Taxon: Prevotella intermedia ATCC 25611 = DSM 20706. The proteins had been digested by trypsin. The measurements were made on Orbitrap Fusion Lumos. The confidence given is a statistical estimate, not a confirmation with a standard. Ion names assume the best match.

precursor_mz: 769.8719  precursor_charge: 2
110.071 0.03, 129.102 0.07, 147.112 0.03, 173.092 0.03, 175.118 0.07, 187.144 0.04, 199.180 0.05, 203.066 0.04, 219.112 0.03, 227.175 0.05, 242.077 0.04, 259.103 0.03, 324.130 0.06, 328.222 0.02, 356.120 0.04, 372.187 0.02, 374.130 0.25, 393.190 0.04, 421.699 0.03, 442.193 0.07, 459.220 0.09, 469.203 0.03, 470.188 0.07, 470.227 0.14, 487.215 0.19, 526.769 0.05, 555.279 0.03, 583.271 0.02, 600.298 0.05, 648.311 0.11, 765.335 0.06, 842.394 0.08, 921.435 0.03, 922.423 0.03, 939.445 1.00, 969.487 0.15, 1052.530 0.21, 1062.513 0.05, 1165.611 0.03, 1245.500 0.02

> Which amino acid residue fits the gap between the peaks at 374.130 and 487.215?
The separation is 113.085, consistent with leucine or isoleucine (L/I) at residue mass 113.084.

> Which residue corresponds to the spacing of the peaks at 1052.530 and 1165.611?
Observed difference: 113.081. Matching residue: leucine or isoleucine (L/I). Residue mass: 113.084.

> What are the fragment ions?
y1 +R at 175.118, y6 at 648.311, y7++ +H at 393.190, y8 +G at 842.394, y8++ at 421.699, y9 +P at 939.445, y9++ at 470.227, y10 +L at 1052.530, y10++ at 526.769, y11 +I at 1165.611, b2 +DS at 203.066, b4 +GN at 374.130, b5 +I at 487.215, b6 +L at 600.298, y9-H2O at 921.435, y9-NH3 at 922.423, b3-H2O at 242.077, b4-H2O at 356.120, b5-H2O at 469.203, b5-NH3 at 470.188, b6-NH3 at 583.271, a5 at 459.220, IL-CO internal at 199.180, IL internal at 227.175, SGN internal at 259.103, SGNI internal at 372.187, imm H at 110.071

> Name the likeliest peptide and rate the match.
DSGNILPGHGGMLDR
Estimated confidence: confident

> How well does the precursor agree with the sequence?
Theoretical m/z 769.8726; mass error -1.0 ppm.